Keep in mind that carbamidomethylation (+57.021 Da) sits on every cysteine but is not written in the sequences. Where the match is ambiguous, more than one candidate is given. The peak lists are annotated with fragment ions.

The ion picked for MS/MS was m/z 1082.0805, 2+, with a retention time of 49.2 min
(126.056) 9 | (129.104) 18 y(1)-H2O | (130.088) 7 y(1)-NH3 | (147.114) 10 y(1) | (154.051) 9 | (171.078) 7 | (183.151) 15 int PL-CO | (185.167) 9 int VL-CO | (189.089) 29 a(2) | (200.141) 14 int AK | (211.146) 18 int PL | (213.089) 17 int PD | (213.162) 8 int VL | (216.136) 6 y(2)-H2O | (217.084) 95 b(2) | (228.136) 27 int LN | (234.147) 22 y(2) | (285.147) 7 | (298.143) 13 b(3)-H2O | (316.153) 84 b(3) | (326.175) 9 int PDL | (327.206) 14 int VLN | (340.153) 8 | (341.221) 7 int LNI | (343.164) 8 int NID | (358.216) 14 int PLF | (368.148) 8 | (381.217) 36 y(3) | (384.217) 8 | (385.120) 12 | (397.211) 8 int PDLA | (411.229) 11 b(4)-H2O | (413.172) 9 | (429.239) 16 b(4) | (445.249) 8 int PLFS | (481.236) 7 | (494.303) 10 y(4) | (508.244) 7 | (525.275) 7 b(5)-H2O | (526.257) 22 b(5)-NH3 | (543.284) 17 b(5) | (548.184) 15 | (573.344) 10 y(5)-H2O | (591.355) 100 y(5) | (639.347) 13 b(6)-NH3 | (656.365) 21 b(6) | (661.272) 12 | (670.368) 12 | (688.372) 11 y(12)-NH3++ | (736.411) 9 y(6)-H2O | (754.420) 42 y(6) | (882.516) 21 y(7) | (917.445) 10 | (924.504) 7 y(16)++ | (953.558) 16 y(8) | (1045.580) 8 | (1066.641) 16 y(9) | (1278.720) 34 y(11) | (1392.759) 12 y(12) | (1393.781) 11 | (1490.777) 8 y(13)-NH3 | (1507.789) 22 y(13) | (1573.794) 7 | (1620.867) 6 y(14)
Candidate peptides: {"SEVLNIDNPDLAKYPLFSK": "99%"}
Explained intensity: 85% | Neutral mass: 2162.146 Da | Order not shown by the fragments: S1-E2, P9-D10

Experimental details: Organism(s): Homo sapiens. The protease used was trypsin. Fragmentation: HCD.